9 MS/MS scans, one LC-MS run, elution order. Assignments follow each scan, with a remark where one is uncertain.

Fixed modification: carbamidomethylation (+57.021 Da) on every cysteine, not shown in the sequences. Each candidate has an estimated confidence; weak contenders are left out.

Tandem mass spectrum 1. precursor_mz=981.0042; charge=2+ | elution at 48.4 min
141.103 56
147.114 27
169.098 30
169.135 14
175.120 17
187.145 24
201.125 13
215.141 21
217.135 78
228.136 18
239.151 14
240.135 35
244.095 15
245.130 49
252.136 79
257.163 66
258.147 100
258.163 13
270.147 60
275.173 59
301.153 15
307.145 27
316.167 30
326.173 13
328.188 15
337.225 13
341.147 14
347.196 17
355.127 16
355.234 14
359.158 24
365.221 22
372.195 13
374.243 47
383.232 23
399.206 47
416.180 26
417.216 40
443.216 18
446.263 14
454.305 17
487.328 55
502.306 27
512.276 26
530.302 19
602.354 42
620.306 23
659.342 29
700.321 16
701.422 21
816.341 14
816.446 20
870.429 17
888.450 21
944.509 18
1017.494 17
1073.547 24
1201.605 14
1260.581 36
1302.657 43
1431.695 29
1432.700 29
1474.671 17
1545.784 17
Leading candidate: VPVSFEAMPMPEVTWLK (favoured, 65%); else SAEQISDSVRRHMAAFR (outside chance, 10%)
Identified fragments (top candidate):
147.11 y1
169.14 a2
355.23 a4
365.22 b4-H2O
383.23 b4
502.31 a5
530.30 b5
659.34 b6
1302.66 y11
1431.70 y12
1432.70 y12 iso1

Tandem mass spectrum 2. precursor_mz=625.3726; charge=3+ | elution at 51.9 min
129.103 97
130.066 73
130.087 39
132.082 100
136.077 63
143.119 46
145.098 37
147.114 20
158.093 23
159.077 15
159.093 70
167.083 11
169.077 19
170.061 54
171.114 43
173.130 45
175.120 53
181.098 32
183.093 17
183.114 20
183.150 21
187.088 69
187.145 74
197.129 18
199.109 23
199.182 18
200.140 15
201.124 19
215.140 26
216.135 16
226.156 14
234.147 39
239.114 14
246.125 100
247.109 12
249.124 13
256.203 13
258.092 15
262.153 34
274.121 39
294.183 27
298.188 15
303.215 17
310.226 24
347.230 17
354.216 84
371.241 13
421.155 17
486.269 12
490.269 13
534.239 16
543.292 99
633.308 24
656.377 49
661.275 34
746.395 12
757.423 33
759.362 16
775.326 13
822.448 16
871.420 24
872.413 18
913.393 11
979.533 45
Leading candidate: LGTPTLLAKPCYIVISK (probable, 90%)
Modifications: only the fixed ones; Share of listed intensity explained: 22%; Source protein: CUB domain-containing protein 1 (CDCP1, Q9H5V8)
Identified fragments:
129.10 y1-H2O
130.09 y1-NH3
136.08 immonium Y
143.12 a2
147.11 y1
171.11 b2
215.14 y4-NH3++
216.14 y2-H2O
234.15 y2
347.23 y3
490.27 y8++
979.53 y8

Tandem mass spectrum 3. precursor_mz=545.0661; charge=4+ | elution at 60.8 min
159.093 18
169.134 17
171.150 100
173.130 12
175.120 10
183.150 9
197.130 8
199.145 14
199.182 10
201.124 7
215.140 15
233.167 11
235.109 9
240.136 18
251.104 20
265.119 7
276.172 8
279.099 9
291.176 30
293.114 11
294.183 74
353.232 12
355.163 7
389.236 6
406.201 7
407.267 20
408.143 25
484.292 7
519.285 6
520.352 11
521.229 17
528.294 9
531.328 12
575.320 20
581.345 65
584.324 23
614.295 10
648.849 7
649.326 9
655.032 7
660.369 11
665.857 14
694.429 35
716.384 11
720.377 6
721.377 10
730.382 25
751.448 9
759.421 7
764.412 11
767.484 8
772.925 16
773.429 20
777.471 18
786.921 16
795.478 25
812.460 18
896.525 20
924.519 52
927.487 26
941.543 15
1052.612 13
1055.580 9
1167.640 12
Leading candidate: VVPVRLDLTEKDYEILFK (probable, 90%)
Modifications: none; Share of listed intensity explained: 43%; Source protein: Gamma-glutamyl hydrolase (GGH, Q92820)
Identified fragments:
171.15 a2
199.15 b2
276.17 y2-H2O
294.18 y2
353.23 int(PVR)
406.20 int(YEI)
407.27 y3
408.14 int(DYE)
484.29 int(VRLD)
519.29 y8-H2O++
520.35 y4
521.23 int(DYEI)
528.29 y8++
581.35 int(PVRLD)
660.37 y16+++
694.43 int(PVRLDL)
812.46 y6
927.49 y7
1055.58 y8

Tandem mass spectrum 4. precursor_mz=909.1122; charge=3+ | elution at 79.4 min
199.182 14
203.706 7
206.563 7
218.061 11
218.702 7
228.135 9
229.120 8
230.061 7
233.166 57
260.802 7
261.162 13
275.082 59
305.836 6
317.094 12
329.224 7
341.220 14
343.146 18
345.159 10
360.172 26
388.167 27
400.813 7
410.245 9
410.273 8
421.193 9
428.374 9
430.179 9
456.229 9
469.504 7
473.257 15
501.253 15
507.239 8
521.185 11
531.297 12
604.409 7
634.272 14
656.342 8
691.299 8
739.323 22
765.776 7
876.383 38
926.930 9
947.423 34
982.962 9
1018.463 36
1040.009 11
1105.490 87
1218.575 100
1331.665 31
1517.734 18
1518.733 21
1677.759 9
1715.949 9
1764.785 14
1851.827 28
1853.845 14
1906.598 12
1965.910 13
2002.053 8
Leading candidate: FLCGGILISSCWILSAAHCFQER (secure, 99%)
Modifications: only the fixed ones; Share of listed intensity explained: 65%; Source protein: Tissue-type plasminogen activator (PLAT, P00750)
Identified fragments:
218.06 int(CG)
228.14 int(GGI)
233.17 a2
261.16 b2
275.08 int(CGG)
341.22 int(GGIL)
388.17 int(LCGG)
421.19 b3
430.18 y6-NH3++
521.19 int(SSCW)
739.32 y5
876.38 y6
947.42 y7
982.96 y16++
1018.46 y8
1105.49 y9
1218.58 y10
1331.67 y11
1517.73 y12
1518.73 y12 iso1
1677.76 y13
1764.79 y14
1851.83 y15

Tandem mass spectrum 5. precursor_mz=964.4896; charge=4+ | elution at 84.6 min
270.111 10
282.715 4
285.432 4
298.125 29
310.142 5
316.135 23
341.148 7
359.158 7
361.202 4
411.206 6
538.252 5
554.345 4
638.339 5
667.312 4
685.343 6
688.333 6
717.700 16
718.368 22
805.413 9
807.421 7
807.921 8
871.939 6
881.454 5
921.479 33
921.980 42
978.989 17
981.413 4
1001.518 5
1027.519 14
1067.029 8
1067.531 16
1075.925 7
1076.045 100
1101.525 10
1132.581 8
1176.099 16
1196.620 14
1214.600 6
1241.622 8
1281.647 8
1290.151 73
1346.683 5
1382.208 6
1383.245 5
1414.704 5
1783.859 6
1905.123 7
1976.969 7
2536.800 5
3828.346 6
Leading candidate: GTEAVGSTFLEAIPMSLPPDVEFNRPFLCILYDR (probable, 90%)
Modifications: only the fixed ones; Share of listed intensity explained: 78%; Source protein: Alpha-1-antiproteinase (SERPINA1, P34955)
Identified fragments:
270.11 b3-H2O
298.13 int(PMS-H2O)
310.14 int(PPD)
316.14 int(PMS)
341.15 b4-H2O
359.16 b4
411.21 y6-H2O++
538.25 int(PPDVE)
685.34 y16+++
717.70 y17+++
807.42 y12++
807.92 y12++ iso1
871.94 y13++
921.48 y14++
921.98 y14++ iso1
978.99 y15++
1027.52 y16++
1067.03 y17-H2O++
1067.53 y17-NH3++
1076.05 y17++
1132.58 y18++
1176.10 y19++
1196.62 y9
1241.62 y20++
1281.65 y21-NH3++
1290.15 y21++
1346.68 y22++
1382.21 y23++

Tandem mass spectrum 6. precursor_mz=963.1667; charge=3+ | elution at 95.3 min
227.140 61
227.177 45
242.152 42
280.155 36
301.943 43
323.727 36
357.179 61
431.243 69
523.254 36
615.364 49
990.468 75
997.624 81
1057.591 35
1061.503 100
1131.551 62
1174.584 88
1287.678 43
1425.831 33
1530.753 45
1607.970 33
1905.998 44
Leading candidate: (pyro)-QNIQSHLGEALIQDLINYCLSYIAK (probable, 90%)
Modifications: cyclisation to pyroglutamate on the N-terminus; Share of listed intensity explained: 42%; Source protein: Phosphomannomutase 2 (PMM2, O15305)
Identified fragments:
357.18 int(IQD)
990.47 b9
1061.50 b10
1131.55 y9
1174.58 b11
1287.68 b12
1530.75 b14

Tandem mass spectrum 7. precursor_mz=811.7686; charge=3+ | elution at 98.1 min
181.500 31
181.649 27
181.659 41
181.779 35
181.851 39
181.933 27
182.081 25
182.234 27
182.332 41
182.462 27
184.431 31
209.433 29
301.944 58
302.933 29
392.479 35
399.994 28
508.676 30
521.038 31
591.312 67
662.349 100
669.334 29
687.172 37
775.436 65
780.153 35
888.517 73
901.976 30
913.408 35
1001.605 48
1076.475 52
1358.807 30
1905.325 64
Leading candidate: GFHLDVEDYLSGVLILASELSR (probable, 90%)
Modifications: none; Share of listed intensity explained: 37%; Source protein: Translin (TSN, Q15631)
Identified fragments:
591.31 y5
662.35 y6
669.33 b6
775.44 y7
888.52 y8
913.41 b8
1001.61 y9
1076.48 b9

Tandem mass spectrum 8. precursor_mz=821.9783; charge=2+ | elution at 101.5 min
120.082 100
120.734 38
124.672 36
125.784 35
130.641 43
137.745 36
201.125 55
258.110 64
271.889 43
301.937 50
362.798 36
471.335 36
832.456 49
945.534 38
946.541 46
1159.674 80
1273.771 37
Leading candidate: EGAILTLLSDIASALR (probable, 90%)
Modifications: none; Share of listed intensity explained: 28%; Source protein: Inhibitor of nuclear factor kappa-B kinase subunit beta (IKBKB, O14920)
Identified fragments:
258.11 b3
832.46 y8
945.53 y9
1159.67 y11

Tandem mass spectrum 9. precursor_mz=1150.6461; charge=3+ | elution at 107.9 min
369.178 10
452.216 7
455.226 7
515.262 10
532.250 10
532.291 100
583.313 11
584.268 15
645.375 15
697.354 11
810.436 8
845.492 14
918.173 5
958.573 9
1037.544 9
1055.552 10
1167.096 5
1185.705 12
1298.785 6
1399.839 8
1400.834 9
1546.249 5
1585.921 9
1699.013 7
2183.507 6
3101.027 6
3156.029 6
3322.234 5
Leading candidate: VMLEPAAETIPQTQEIISVTLQVLSLLPPYR (probable, 90%)
Modifications: none; Share of listed intensity explained: 81%; Source protein: Transcobalamin-2 (TCN2, P20062)
Identified fragments:
369.18 int(EPAA)
455.23 b4-H2O
515.26 y4-NH3
532.29 y4
583.31 int(PAAETI)
584.27 int(PQTQE)
645.38 y5
697.35 int(PQTQEI)
845.49 y7
958.57 y8
1037.54 b10-H2O
1055.55 b10
1185.71 y10
1298.79 y11
1399.84 y12
1400.83 y12 iso1
1585.92 y14
1699.01 y15

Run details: The sample derives from Homo sapiens. The study asks how knockdown of the Rho GTPase-activating protein srGAP1 changes the proteins secreted by MDA-MB-231 breast cancer cells, in relation to metastasis. Conditioned media from control and srGAP1 shRNA knockdown cells were compared by label-free proteomics, with three biological replicates each measured in technical duplicate. Recorded for this sample: strain: MDA-MB-231; material: conditioned medium (secretome); health: breast cancer; time: 48 h conditioning. The proteins had been digested by trypsin. Acquisition was done on Q Exactive HF.